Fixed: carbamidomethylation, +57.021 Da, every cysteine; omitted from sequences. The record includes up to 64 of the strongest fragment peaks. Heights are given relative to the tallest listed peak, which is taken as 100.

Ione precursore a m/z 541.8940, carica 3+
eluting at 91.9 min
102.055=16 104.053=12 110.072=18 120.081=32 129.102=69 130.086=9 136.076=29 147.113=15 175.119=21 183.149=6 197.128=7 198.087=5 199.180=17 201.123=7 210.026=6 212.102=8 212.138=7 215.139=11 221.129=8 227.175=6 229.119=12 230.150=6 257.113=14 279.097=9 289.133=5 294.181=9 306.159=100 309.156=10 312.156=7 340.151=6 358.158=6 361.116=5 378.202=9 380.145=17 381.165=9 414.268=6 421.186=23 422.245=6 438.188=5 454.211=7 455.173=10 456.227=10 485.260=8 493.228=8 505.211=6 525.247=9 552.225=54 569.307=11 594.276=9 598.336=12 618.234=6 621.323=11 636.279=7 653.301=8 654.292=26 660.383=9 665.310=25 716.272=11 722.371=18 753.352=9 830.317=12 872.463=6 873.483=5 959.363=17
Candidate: GWHGYDNELMDMR [0.99]
Modified residues: none | Calculated mass: 1622.6606 Da | Precursor mass error: -0.3 ppm | Cleavages seen: 9 of 12 | Species: Mus musculus | Precursor neutral mass: 1622.660 Da | Order not fixed by the main ion series: G1-H3, Y5-D6
Peak labels: 102.055 [imm E], 104.053 [imm M], 110.072 [imm H], 136.076 [imm Y], 175.119 [y1], 289.133 [y2-NH3], 306.159 [y2], 381.165 [b3], 421.186 [y3], 438.188 [b4], 552.225 [y4], 665.310 [y5], 716.272 [b6], 830.317 [b7], 959.363 [b8]

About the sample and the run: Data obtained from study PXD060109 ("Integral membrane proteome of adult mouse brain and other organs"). Material from Mus musculus was analysed. Protease used: trypsin.